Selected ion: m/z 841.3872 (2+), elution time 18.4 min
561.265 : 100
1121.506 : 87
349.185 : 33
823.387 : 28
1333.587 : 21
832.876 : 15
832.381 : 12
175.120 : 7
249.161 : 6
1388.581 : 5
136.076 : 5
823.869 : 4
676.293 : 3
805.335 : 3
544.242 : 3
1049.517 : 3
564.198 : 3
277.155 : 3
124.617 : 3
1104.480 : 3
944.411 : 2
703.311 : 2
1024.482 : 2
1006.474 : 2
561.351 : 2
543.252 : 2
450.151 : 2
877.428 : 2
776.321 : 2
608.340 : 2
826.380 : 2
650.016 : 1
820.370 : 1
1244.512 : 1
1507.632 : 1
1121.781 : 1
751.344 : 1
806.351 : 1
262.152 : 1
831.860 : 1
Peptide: YLGSNWREDPDSSR (0.99)
Molecular formula: C71H104N22O26 | Error: +6.3 ppm | Share of listed intensity explained: 84% | Bond coverage: 7 of 13 | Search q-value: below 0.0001 | Taxon: Nitratidesulfovibrio vulgaris | Neutral mass: 1680.760 Da | Order not shown by the fragments: Y1-L2, G3-R7, P10-D11
Peak identities:
175.120 → y1+
262.152 → y2+
349.185 → y3+
561.265 → y5+
676.293 → y6+
805.335 → y7+
703.311 → y12++
277.155 → b2+
877.428 → b7+
1006.474 → b8+
1121.506 → b9+
1333.587 → b11+
543.252 → y5-H2O+
544.242 → y5-NH3+
944.411 → y8-NH3+
1388.581 → y12-NH3+
751.344 → y13-NH3++
1104.480 → b9-NH3+
249.161 → a2+
832.381 → parent-H2O++
832.876 → parent-NH3++
136.076 → imm Y

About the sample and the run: Species in the dataset: Nitratidesulfovibrio vulgaris str. Hildenborough and Methanococcus maripaludis S2. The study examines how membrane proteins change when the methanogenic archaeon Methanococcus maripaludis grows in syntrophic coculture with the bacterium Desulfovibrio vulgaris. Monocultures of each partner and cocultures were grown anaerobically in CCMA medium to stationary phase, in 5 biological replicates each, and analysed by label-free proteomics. The sample: material: whole cells; medium: CCMA medium, anaerobic, 37 °C; time: stationary phase. For digestion, trypsin was used. Instrument and fragmentation method: Orbitrap Exploris 480, HCD.